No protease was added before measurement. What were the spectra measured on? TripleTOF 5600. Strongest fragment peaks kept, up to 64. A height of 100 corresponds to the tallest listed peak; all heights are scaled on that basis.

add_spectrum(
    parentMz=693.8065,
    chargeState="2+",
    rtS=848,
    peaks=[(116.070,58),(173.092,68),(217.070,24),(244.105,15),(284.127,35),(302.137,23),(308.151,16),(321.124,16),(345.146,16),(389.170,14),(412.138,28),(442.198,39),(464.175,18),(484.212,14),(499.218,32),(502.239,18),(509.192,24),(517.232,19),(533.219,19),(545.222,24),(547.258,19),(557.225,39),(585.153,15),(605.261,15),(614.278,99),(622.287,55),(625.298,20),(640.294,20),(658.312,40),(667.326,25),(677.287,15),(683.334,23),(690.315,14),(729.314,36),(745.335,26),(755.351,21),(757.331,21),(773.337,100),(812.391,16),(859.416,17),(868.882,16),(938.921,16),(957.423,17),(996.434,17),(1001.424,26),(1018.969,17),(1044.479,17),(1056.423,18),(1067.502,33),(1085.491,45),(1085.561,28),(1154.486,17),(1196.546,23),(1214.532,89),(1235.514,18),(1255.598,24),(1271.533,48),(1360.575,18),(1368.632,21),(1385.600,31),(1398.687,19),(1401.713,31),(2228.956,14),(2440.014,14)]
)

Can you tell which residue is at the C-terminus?
Proline, i.e. P.

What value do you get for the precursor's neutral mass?
From (m/z − 1.00728) × 2 we get 1385.598 Da.

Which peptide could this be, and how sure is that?
1) SEGPSSLDPSQEGP | confident, 99%

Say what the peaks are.
b8+ at 773.337, y6+ at 614.278, b12+ at 1214.532, y2+ at 173.092, y1+ at 116.070, b13+ at 1271.533, b11+ at 1085.491, b7+ at 658.312, internal PSQE at 442.198, y7+ at 729.314, y3-H2O+ at 284.127, b11-H2O+ at 1067.502, y5-H2O+ at 499.218, a8+ at 745.335, b6+ at 545.222, b12-H2O+ at 1196.546, y3+ at 302.137, b7-H2O+ at 640.294, y5+ at 517.232, b10+ at 957.423, internal SQE at 345.146

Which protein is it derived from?
Sequestosome-1 (SQSTM1, Q13501), residues 361 to 374.

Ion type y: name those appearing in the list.
y1, y2, y3, y5, y6 and y7.